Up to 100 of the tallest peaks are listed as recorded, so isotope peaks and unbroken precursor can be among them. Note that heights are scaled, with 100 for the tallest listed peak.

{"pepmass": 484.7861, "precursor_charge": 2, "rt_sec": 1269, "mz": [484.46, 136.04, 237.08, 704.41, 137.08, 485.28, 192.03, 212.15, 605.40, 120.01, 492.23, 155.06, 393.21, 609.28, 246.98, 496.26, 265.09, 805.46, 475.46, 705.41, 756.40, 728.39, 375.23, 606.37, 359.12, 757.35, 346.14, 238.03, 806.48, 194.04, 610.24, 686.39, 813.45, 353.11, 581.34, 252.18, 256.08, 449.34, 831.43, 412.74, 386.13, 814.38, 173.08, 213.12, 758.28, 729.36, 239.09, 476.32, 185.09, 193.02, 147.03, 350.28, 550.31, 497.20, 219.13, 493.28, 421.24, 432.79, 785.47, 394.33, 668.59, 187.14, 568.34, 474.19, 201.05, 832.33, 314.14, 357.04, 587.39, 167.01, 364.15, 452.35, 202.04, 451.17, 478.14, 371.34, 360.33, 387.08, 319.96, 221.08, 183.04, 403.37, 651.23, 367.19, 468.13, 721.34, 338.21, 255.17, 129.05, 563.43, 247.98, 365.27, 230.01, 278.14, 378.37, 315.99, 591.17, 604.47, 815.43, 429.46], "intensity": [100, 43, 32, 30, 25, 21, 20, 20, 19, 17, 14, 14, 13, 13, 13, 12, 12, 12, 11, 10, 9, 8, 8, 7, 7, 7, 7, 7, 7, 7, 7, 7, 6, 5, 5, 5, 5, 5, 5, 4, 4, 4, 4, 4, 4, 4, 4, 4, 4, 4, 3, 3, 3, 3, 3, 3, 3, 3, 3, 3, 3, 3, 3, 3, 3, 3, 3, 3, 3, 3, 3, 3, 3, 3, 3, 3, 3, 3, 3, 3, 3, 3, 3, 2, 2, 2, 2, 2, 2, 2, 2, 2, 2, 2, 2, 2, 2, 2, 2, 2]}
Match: YTVLVHTK(+8) - 0.99
Modified residues: a heavy SILAC label on K8 | Molecular formula: C39[13C]6H73N9[15N]2O12 | Matched intensity: 28% | Stretches of unproven order: none
Fragment ions: y1 155.06 | a2 237.08 | y2 256.08 | b2 265.09 | b3-H2O 346.14 | b3 364.15 | y3-H2O 375.23 | y3 393.21 | y3 isotope 394.33 | y4-H2O 474.19 | y4 492.23 | y4 isotope 493.28 | y5-H2O 587.39 | y5 605.40 | y5 isotope 606.37 | y6-H2O 686.39 | y6 704.41 | y6 isotope 705.41 | y7 805.46 | y7 isotope 806.48

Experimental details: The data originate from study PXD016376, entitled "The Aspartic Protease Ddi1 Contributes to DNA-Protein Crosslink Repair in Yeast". In terms of species, the sample is from Saccharomyces cerevisiae. The sample: material: chromatin fraction. Protease for the digest: trypsin. Spectra were acquired by HCD fragmentation; the instrument was Orbitrap Fusion. Expect fragment mass errors of up to 0.5 m/z.